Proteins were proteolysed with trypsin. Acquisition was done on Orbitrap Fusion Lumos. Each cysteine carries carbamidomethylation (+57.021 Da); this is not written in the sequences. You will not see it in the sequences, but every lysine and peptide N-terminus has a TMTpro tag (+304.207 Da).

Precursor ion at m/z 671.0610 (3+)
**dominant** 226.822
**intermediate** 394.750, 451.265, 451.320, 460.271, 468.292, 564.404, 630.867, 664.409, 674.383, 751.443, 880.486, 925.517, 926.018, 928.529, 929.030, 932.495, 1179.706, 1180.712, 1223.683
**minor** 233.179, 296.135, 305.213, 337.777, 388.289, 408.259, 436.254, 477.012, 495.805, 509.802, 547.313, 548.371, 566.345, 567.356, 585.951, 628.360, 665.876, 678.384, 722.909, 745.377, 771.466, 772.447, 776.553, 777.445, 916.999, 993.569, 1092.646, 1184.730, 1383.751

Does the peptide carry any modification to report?
No, nothing to report.

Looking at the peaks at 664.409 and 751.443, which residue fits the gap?
That is a gap of 87.034, so it matches serine (S) (residue mass 87.032).

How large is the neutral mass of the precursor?
Evaluating 3 × (m/z − 1.00728) gives 2010.161 Da.

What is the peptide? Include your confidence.
IRVDMVLESPVPPVR (very high, 99%)

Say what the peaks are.
- b4^2+, 394.750
- y7, 751.443
- y4, 468.292
- y11, 1223.683
- b9^2+, 674.383
- y4-17, 451.265
- y6, 664.409
- b8^2+, 630.867
- y8, 880.486
- b5^2+, 460.271
- y9, 993.569
- b7^2+, 566.345
- b4-17, 771.466
- b6^2+, 509.802
- whole tag, 305.213
- b9-17^2+, 665.876
- b10^2+, 722.909
- y5, 567.356
- b11^2+, 772.447
- y10, 1092.646

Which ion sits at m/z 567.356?
The ion observed at m/z 567.356 is y5. It represents the last 5 residues (VPPVR), charge 1+.